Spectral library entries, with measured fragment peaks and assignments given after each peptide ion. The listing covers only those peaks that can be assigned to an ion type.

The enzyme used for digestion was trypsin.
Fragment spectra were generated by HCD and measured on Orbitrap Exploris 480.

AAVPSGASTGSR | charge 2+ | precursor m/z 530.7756
115.0872	4	a2
143.0824	13	b2
157.0977	5	int(PS-28)
169.1348	1	int(VP-28)
175.1201	2	y1
185.0932	8	int(PS)
197.1298	9	int(VP)
242.1146	2	int(PSG)
242.1515	8	b3
313.1533	3	int(PSGA)
401.2013	5	y9-18^2
410.2036	99	y9^2
420.2219	2	y4
459.7378	5	y10^2
507.2534	8	y5
578.2912	3	y6
635.3144	24	y7
704.3370	3	y8-18
722.3466	40	y8
819.4003	100	y9
918.4732	2	y10
Probability: 99%